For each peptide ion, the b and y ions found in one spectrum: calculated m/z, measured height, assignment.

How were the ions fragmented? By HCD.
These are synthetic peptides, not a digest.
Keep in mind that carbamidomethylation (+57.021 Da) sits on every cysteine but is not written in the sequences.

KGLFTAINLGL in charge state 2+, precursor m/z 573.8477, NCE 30
132.102	31	y1
186.124	1	b2
189.123	73	y2
299.208	3	b3
302.207	17	y3
309.684	1	b6 2+
366.226	9	b7 2+
416.250	6	y4
423.248	17	b8 2+
446.276	9	b4
479.790	11	b9 2+
508.300	5	b10 2+
547.324	5	b5
618.361	29	b6
701.419	1	y7
731.445	35	b7
845.488	100	b8
958.572	38	b9
1015.594	21	b10

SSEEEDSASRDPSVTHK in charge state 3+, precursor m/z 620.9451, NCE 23
147.113	2	y1
175.071	38	b2
284.172	1	y2
304.114	9	b3
334.690	22	y6 2+
385.219	2	y3
433.157	12	b4
470.254	3	y8 2+
484.288	1	y4
513.770	8	y9 2+
539.718	3	b10 2+
549.289	8	y10 2+
562.199	5	b5
571.320	1	y5
592.805	18	y11 2+
597.231	10	b11 2+
645.758	1	b12 2+
650.318	37	y12 2+
668.373	13	y6
677.226	4	b6
714.839	57	y13 2+
764.258	1	b7
779.361	81	y14 2+
783.400	2	y7
843.882	100	y15 2+
857.861	2	b16 2+
887.398	11	y16 2+
1193.455	6	b11

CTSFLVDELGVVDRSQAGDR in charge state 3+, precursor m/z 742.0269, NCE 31
175.119	26	y1
262.086	27	b2
349.118	14	b3
395.202	14	y7 2+
502.249	6	y9 2+
580.294	17	y11 2+
636.836	17	y12 2+
701.358	40	y13 2+
758.871	64	y14 2+
808.405	85	y15 2+
864.947	81	y16 2+
938.482	37	y17 2+
981.998	100	y18 2+
1032.521	18	y19 2+

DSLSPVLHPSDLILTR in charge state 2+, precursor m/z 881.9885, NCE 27
175.119	7	y1
316.150	6	b3
403.182	12	b4
526.298	10	y9 2+
582.840	10	y10 2+
599.304	11	b6
615.419	12	y5
680.901	86	y12 2+
712.388	12	b7
724.417	21	y13 2+
780.959	8	y14 2+
824.475	19	y15 2+
849.446	38	b8
914.531	100	y8
1051.589	52	y9
1148.558	7	b11
1164.674	17	y10
1360.795	19	y12
1374.726	6	b13
1447.827	7	y13

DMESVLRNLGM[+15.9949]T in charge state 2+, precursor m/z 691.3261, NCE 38
120.066	11	y1
247.075	100	b2
267.101	24	y2
324.122	9	y3
376.117	37	b3
437.206	2	y4
463.149	17	b4
551.249	1	y5
562.218	5	b5
707.350	25	y6
820.435	44	y7
831.403	19	b7
919.503	15	y8
945.446	29	b8
1006.535	33	y9
1058.530	15	b9
1115.551	30	b10
1135.578	13	y10

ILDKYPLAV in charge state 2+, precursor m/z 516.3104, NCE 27
118.086	34	y1
189.123	47	y2
227.175	34	b2
302.207	1	y3
342.202	4	b3
365.710	12	b6 2+
399.260	31	y4
422.252	7	b7 2+
457.771	10	b8 2+
459.768	2	y8 2+
470.297	6	b4
562.324	8	y5
633.361	17	b5
690.419	8	y6
730.413	11	b6
805.445	100	y7
843.497	47	b7
914.535	41	b8
918.529	37	y8